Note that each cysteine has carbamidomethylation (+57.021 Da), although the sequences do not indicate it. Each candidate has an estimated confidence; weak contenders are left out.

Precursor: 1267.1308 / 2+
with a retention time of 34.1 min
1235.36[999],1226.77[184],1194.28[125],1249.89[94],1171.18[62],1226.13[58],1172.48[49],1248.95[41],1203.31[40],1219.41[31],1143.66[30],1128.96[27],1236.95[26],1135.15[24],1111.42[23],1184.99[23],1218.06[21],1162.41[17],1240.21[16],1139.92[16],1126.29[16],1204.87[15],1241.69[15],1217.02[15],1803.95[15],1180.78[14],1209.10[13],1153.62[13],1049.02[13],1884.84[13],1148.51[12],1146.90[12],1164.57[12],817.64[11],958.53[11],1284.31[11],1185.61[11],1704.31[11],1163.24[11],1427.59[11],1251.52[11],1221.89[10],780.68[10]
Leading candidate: KLLEGEESRLESGM[Oxidation]QNMSIHTK
Conf.: moderate, 80%
Also possible: KLLEGEESRLESGMQNM[Oxidation]SIHTK (very low, 10%)
Taxon: Homo sapiens | Measured neutral mass: 2532.247 Da
Peak labels (first sequence): b20++ at 1143.66, b21++ or y21-H2O++ at 1194.28, y21++ at 1203.31, y11 at 1249.89

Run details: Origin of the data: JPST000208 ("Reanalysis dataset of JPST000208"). Organism(s): Homo sapiens. The enzyme used for digestion was trypsin. Recorded on LTQ Orbitrap Velos. Fragment masses are of low resolution, good to about 0.5 m/z.